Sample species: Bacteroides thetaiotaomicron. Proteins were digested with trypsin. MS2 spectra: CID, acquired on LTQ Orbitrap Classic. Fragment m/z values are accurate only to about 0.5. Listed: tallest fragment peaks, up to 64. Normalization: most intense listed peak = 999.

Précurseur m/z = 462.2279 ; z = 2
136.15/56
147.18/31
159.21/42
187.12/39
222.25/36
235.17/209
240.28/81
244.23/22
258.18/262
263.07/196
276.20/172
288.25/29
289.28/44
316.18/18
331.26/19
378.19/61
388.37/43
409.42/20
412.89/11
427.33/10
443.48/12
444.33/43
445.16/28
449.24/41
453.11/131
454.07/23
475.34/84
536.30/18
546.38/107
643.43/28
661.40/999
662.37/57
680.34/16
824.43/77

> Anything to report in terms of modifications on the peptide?
Negative.

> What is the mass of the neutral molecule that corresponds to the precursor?
A neutral mass of 922.441 Da follows from (m/z − 1.00728) × 2.

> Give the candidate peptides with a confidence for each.
VYDASGSPK
Match confidence: 99%

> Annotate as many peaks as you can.
661.40: y7+, 235.17: a2+, 263.07: b2+, 453.11: prec-H2O++, 546.38: y6+, 475.34: y5+, 824.43: y8+, 378.19: b3+, 136.15: immonium Y, 388.37: y4+, 449.24: b4+, 147.18: y1+, 643.43: y7-H2O+, 244.23: y2+, 331.26: y3+, 536.30: b5+, 680.34: b7+

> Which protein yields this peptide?
Porin family protein (DW780_26365, A0A1H5ZVF1), residues 166 to 174 (shared; other genes: 1).

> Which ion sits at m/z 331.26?
Identity of m/z 331.26: y3+ - the last 3 residues (SPK), charge 1+.

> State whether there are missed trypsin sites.
The peptide contains none.

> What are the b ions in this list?
b2, b3, b4, b5 and b7.